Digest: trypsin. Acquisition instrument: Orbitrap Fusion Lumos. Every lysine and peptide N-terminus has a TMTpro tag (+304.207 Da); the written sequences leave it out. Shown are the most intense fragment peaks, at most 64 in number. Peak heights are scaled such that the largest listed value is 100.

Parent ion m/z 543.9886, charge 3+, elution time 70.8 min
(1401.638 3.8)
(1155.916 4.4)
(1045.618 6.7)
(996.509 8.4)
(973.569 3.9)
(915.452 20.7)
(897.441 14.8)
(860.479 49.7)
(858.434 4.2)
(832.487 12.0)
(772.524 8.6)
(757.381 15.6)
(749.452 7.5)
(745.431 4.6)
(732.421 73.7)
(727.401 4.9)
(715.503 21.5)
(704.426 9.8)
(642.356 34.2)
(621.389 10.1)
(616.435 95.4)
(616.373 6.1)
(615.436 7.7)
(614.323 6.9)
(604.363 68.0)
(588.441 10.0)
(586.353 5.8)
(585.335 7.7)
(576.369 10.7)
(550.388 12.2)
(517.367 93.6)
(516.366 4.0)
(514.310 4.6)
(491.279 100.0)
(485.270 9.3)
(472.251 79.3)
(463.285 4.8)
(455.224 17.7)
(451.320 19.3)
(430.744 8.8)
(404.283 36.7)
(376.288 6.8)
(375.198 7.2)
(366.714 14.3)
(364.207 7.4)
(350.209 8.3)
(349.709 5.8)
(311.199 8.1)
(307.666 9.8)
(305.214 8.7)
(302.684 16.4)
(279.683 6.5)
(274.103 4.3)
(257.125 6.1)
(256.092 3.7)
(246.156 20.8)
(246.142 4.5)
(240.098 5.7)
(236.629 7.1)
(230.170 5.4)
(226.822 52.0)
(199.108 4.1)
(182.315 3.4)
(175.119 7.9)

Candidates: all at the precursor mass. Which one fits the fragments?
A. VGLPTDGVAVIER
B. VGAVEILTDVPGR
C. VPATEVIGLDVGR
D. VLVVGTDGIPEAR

Best fit: D
Matched b and y ions per candidate: 3 for A, 3 for B, 2 for C and 16 for D.

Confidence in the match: confident
Labelled peaks:
175.119  y1
236.629  y4++
246.156  y2
256.092  int GTD-H2O
274.103  int GTD
305.214  whole tag
375.198  y3
376.288  a1
404.283  b1
455.224  y4-NH3
472.251  y4
517.367  b2
585.335  y5
588.441  a3
616.435  b3
642.356  y6
715.503  b4
757.381  y7
772.524  b5
858.434  y8
897.441  y9-H2O
915.452  y9
996.509  y10-H2O
1045.618  b8